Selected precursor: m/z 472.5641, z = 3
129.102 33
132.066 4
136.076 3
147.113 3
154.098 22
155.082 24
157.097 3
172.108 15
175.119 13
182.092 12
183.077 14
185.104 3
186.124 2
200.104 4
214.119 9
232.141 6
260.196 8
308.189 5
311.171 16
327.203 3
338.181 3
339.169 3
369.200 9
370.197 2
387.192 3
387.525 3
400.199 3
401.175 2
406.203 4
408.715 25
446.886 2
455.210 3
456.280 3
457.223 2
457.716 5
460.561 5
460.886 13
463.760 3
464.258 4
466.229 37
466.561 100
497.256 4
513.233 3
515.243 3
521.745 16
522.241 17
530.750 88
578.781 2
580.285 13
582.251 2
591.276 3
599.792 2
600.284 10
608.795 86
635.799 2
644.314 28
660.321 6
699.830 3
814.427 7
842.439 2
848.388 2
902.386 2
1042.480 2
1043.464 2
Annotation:
mz,ion
175.119,y1
232.141,y2
369.200,y3
185.104,y3 2+
497.256,y4
660.321,y5
408.715,y6 2+
466.229,y7 2+
530.750,y8 2+
580.285,y9 2+
387.192,y9 3+
608.795,y10 2+
644.314,y11 2+
200.104,b2
400.199,y6-NH3 2+
457.223,y7-H2O 2+
457.716,y7-NH3 2+
1042.480,y8-H2O
1043.464,y8-NH3
521.745,y8-H2O 2+
522.241,y8-NH3 2+
599.792,y10-H2O 2+
600.284,y10-NH3 2+
635.799,y11-NH3 2+
182.092,b2-H2O
183.077,b2-NH3
338.181,b4-H2O
339.169,b4-NH3
582.251,b6-H2O
515.243,b9-H2O 2+
172.108,a2
466.561,precursor-H2O 3+
129.102,internal-GV-CO
157.097,internal-GV
401.175,internal-EDR
136.076,imm(Y)
387.525,y9 3+ M+1
Proposed sequence: QAGVEDRYQHGR
Confidence: secure
PTMs: none; Formula: C58H90N22O20; Intensity explained: 78%; Bonds covered: 11 of 11; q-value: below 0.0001; Residues the ladder does not order: none

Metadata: The material is from Dicentrarchus labrax. Sample details: material: blood serum. Digestion was done with trypsin. Tandem mass spectra were obtained on Orbitrap Exploris 480.